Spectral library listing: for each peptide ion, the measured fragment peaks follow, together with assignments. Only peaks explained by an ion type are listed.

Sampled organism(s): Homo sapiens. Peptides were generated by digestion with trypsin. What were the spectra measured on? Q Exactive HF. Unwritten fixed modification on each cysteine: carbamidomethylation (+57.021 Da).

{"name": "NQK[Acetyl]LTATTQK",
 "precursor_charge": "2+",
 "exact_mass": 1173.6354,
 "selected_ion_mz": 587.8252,
 "ms2": {"84.045": [16, "imm. Q-17"],"84.081": [43, "imm. K-17"],"87.056": [20, "a1"],"101.071": [9, "imm. Q"],"126.092": [100, "imm. K(ac)-17"],"129.102": [16, "y1-18"],"130.087": [9, "y1-17"],"143.118": [5, "imm. K(ac)"],"147.113": [15, "y1"],"225.098": [6, "b2-18"],"226.082": [29, "b2-17"],"230.113": [9, "TQ internal"],"243.108": [29, "b2"],"256.202": [9, "K[Acetyl]L-28 internal"],"257.161": [10, "y2-18"],"258.144": [20, "y2-17"],"275.172": [13, "y2"],"284.195": [7, "K[Acetyl]L internal"],"299.170": [5, "QK[Acetyl] internal"],"376.219": [23, "y3"],"385.244": [4, "K[Acetyl]LT internal"],"396.187": [16, "b3-17"],"413.213": [43, "b3"],"477.265": [23, "y4"],"521.798": [9, "y9-18^2"],"530.290": [4, "y5-18"],"548.302": [22, "y5"],"631.340": [6, "y6-18"],"632.329": [4, "y6-17"],"649.351": [55, "y6"],"744.422": [10, "y7-18"],"762.435": [46, "y7"],"932.540": [27, "y8"]}}
Probability correct: 99%